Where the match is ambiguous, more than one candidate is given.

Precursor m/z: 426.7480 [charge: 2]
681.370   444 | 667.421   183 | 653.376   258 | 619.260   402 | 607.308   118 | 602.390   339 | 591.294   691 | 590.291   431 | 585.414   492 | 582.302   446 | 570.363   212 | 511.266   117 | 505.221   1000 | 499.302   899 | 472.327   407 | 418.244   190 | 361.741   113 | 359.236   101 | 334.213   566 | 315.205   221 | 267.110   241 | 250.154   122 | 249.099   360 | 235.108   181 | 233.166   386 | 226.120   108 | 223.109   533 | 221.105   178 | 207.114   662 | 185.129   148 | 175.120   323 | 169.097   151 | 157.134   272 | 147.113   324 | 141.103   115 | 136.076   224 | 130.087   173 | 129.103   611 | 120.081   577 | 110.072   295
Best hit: SYDKLVK
Match probability: 50%
Neutral mass: 851.481 Da
Assignments: 129.103 is y1-H2O, 223.109 is a2, 590.291 is b5-NH3, 602.390 is y5, 147.113 is y1, 136.076 is immonium Y, 130.087 is y1-NH3, 607.308 is b5

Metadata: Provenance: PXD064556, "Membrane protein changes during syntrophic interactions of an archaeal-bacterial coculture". Organisms in this study: Nitratidesulfovibrio vulgaris str. Hildenborough and Methanococcus maripaludis S2. Sample conditions: material: whole cells; medium: CCMA medium, anaerobic, 37 °C; time: stationary phase. Digested with trypsin. Instrument: Orbitrap Exploris 480, HCD.